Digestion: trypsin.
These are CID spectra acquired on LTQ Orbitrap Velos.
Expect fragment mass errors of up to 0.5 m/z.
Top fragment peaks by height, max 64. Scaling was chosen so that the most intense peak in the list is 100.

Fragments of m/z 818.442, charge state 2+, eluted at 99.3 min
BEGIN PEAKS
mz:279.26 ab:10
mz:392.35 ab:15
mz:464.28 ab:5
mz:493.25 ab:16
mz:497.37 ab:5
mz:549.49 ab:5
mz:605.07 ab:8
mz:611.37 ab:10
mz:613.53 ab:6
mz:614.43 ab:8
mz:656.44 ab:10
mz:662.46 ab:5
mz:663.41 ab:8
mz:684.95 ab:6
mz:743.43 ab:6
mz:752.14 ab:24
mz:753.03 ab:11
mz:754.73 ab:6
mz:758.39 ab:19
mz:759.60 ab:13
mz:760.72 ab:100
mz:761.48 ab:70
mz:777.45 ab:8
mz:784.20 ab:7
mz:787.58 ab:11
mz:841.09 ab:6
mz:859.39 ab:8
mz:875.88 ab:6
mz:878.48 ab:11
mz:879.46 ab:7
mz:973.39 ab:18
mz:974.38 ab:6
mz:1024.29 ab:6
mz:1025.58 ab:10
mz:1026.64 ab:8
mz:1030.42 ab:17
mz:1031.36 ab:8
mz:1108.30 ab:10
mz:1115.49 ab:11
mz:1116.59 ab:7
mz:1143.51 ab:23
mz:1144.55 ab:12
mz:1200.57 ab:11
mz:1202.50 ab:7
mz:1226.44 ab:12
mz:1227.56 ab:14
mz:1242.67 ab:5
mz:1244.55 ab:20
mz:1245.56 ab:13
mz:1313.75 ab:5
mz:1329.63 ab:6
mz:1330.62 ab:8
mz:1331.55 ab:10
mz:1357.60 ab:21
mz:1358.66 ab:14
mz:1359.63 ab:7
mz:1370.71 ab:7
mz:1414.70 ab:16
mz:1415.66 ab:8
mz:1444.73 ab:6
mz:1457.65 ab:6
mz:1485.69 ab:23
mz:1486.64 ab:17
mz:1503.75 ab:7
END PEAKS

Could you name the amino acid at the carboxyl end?
It is lysine (K).

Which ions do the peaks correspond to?
m/z 279.26: y3
m/z 392.35: y4
m/z 464.28: b4
m/z 493.25: y5
m/z 611.37: b5
m/z 663.41: y7
m/z 743.43: b14++
m/z 758.39: b6
m/z 760.72: y14++
m/z 777.45: y8
m/z 859.39: b7
m/z 878.48: y9
m/z 879.46: y9 M+1
m/z 973.39: b8
m/z 974.38: b8 M+1
m/z 1025.58: y10
m/z 1026.64: y10 M+1
m/z 1030.42: b9
m/z 1031.36: b9 M+1
m/z 1115.49: a10
m/z 1143.51: b10
m/z 1144.55: b10 M+1
m/z 1227.56: b11-NH3
m/z 1244.55: b11
m/z 1245.56: b11 M+1
m/z 1329.63: a12
m/z 1357.60: b12
m/z 1358.66: y13
m/z 1359.63: y13 M+1
m/z 1414.70: b13
m/z 1415.66: b13 M+1
m/z 1457.65: a14
m/z 1485.69: b14
m/z 1486.64: b14 M+1
m/z 1503.75: y14-NH3

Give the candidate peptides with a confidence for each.
  DR[Label:13C(6)]EGFFTNGLTLGAK[Label:2H(4)]: near certain

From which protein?
Profilin-2 (PFN2, P35080), residues 55 to 69.